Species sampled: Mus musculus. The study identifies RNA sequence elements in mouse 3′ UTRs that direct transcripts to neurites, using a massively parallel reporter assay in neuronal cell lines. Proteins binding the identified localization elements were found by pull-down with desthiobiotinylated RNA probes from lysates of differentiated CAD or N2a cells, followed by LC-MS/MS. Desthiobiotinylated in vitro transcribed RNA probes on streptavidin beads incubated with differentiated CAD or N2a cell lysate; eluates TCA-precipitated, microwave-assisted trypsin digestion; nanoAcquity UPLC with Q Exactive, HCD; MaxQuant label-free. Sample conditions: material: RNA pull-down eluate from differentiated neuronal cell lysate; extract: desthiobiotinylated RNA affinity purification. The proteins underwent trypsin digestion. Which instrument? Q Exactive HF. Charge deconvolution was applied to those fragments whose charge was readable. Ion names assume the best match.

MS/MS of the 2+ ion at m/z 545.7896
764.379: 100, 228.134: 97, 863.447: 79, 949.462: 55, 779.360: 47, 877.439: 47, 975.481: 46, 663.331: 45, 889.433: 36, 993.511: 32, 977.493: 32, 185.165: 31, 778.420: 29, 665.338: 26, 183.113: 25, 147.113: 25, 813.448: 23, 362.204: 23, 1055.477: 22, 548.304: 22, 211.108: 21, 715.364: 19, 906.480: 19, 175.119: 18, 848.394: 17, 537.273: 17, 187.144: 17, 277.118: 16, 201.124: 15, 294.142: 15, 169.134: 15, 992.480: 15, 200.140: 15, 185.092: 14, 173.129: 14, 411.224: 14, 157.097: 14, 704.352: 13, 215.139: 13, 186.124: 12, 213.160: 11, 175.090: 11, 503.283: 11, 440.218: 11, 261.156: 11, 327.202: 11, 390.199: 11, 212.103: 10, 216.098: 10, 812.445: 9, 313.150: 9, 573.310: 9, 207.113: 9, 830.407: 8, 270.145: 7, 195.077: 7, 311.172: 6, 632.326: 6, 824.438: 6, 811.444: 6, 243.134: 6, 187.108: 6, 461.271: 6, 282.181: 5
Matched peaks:
147.113	y1
261.156	y2
362.204	y3
461.271	y4
548.304	y5
663.331	y6
764.379	y7
863.447	y8
977.493	y9
228.134	b2
327.202	b3
211.108	b2-17
411.224	b4-17
200.140	a2
537.273	parent-17^2
Proposed sequence: LNVTDSVTNK
Est. probability: 0.99
Chemical formula: C45H79N13O18 | Calculated mass: 1089.5666 Da | Matched intensity: 38% | Backbone bonds with an ion: 9 of 9 | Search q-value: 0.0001 | Order not fixed by the main ion series: none